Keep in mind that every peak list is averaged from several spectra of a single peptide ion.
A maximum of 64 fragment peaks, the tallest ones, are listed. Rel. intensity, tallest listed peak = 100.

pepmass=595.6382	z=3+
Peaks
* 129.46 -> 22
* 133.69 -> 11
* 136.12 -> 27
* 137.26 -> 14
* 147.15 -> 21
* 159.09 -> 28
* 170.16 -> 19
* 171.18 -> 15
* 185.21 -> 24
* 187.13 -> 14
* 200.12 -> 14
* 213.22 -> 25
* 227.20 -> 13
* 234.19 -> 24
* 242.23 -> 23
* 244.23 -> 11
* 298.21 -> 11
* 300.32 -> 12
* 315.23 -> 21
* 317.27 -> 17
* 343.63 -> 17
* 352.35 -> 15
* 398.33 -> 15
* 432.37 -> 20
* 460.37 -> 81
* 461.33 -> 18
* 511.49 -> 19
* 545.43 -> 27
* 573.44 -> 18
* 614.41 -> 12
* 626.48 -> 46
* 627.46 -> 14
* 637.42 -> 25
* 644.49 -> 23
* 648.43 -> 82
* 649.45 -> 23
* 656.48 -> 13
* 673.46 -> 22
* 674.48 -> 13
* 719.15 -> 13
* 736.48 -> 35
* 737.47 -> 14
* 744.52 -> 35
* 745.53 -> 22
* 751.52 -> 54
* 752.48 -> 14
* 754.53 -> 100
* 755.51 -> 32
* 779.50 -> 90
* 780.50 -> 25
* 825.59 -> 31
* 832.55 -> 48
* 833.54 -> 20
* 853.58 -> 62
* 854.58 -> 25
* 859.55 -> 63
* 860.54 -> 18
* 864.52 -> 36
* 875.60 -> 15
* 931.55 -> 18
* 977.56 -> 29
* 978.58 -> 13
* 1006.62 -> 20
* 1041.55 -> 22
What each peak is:
147.15  y1 +K
317.27  y3 +AV
432.37  y4 +D
545.43  y5 +L
673.46  y6 +Q
744.52  y7 +A
859.55  y8 +D
1006.62  y9 +F
626.48  y11++ +NM
648.43  b5
779.50  b6 +M
1041.55  b8 +FD
656.48  y6-NH3
242.23  a2
751.52  a6
136.12  immonium Y
649.45  b5 iso1
745.53  y7 iso1
780.50  b6 iso1
860.54  y8 iso1
First choice: IRYTNMFDAQLDAVK
Probability correct: 99%
PTMs: none
Calculated monoisotopic mass: 1783.8927 Da
Share of listed intensity explained: 39%

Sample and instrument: Sample: Zea mays. Fragmentation used: HCD. Fragments were measured at unit resolution, so match them within 0.5 m/z.